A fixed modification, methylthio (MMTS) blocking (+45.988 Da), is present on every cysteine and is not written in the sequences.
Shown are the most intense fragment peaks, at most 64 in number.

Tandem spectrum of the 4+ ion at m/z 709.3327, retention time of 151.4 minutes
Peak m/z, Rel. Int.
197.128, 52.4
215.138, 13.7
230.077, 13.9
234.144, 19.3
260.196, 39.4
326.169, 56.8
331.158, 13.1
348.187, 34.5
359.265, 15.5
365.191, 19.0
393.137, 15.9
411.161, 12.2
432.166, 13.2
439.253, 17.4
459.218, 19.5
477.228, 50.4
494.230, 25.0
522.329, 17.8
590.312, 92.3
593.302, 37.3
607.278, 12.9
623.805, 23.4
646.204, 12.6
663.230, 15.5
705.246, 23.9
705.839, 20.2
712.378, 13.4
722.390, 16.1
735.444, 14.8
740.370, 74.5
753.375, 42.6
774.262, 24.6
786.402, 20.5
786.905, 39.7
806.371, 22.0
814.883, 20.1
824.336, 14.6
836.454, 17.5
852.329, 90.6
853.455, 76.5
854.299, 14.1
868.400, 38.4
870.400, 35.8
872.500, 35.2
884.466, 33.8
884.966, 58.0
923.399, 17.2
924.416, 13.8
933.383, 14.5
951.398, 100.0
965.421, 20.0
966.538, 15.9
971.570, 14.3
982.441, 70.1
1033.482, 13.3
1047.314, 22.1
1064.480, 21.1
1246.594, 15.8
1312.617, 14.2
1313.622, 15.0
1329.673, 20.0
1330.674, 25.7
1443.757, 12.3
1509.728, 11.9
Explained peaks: 234.144 is y2, 331.158 is y3-NH3, 348.187 is y3, 365.191 is b4, 393.137 is internal NDY, 459.218 is y4-H2O, 477.228 is y4, 494.230 is b5, 590.312 is y5, 593.302 is b6, 712.378 is a7, 740.370 is b7, 753.375 is y6, 806.371 is b15(2+), 853.455 is b8, 868.400 is y7, 870.400 is b16(2+), 965.421 is y8-NH3, 966.538 is b9, 982.441 is y8
Interpretation: AGVHEVFLICSSHANQINDYIENSK
ID confidence: 90%
Chemical formula: C122H188N34O40S2; Precursor mass error: -5.2 ppm; Bond coverage: 15 of 24; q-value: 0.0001; Protein match: Translation initiation factor eIF2B subunit epsilon (GCD6, P32501); Precursor neutral mass: 2833.302 Da; Residues the ladder does not order: A1-H4, C10-N15, S24-K25
Apparently also in the isolation window: YMHSADFVLPVEIDDQVHNVYVIK [z=4] - 260.196 is y2, 359.265 is y3, 432.166 is b3, 522.329 is y4, 852.329 is b7, 872.500 is y7, 951.398 is b8, 971.570 is y8, 1064.480 is b9, 1329.673 is y11

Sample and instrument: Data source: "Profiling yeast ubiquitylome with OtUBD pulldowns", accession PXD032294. The sample was sourced from Saccharomyces cerevisiae. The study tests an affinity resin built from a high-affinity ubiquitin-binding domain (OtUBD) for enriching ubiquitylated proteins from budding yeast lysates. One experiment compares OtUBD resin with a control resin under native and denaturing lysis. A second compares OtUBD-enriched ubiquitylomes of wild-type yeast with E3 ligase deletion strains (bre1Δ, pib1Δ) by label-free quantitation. Sample conditions: material: whole cell lysate, affinity pulldown eluate; medium: YPD; time: mid-exponential phase. The proteins were cleaved with trypsin. Recorded on Q Exactive.